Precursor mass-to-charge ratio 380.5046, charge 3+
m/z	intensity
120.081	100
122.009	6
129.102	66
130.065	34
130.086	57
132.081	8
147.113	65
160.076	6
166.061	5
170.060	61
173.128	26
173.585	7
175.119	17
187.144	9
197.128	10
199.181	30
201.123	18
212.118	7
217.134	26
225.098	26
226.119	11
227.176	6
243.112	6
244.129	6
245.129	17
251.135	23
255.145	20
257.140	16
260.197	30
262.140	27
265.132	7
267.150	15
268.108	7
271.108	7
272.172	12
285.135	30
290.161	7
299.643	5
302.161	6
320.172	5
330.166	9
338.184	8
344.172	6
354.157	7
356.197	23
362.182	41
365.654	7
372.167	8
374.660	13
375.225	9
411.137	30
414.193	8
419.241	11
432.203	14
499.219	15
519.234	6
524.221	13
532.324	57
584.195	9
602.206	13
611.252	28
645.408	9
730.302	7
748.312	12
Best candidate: PFFHSLC[Methylthio]DK
Posterior probability: 0.99
PTMs: methylthio (MMTS) blocking on C7; Elemental formula: C52H74N12O13S2; Theoretical neutral mass: 1138.4940 Da; Share of listed intensity explained: 44%; Cleavages seen: 7 of 8; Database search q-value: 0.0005; Source protein: Thioredoxin (Txn, P10639); Residues: 40-48; Residues whose order the peaks leave open: P1-F2
What each peak is:
y1 +K 147.113
y2 +D 262.140
y3 +C[Methylthio] 411.137
y4 +L 524.221
y5 +S 611.252
y6 +H 748.312
y6²⁺ 374.660
b2 +PF 245.129
b4²⁺ +FH 265.132
y1-H2O 129.102
y1-NH3 130.086
y2-H2O 244.129
y6-H2O 730.302
y6-H2O²⁺ 365.654
b5-H2O²⁺ 299.643
a2 217.134
internal HSL-H2O 320.172
internal HSL 338.184
internal FHS-H2O 354.157
internal FHS 372.167
internal FFH 432.203
internal FFHS 519.234
immonium F 120.081

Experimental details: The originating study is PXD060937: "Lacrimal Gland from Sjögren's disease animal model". In terms of species, the sample is from Mus musculus. Proteins were digested with trypsin. Instrument and fragmentation method: Orbitrap Fusion ETD, HCD.